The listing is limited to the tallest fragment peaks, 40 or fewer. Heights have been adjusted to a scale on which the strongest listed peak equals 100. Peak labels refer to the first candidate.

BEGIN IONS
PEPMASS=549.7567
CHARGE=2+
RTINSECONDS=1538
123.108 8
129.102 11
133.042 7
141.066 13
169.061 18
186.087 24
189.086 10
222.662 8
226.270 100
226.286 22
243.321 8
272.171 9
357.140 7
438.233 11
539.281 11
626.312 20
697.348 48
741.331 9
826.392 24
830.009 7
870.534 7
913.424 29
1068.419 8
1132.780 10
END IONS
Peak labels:
438.233  y4
539.281  y5
626.312  y6
697.348  y7
826.392  y8
913.424  y9
186.087  b2
129.102  y1-H2O
169.061  b2-NH3
189.086  internal ST
Proposed peptides:
- ANSEASTGSFK | 99%
Modified residues: none
Chemical formula: C45H71N13O19
Explained intensity: 48%
Backbone bonds with an ion: 6 of 10
Species: Chlamydomonas reinhardtii

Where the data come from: The study covers Synechocystis sp. PCC 6803 and Chlamydomonas reinhardtii. Sample conditions: extract: co-immunoprecipitation eluate, in-gel trypsin digest. For digestion, trypsin was used. Precursors were fragmented using HCD.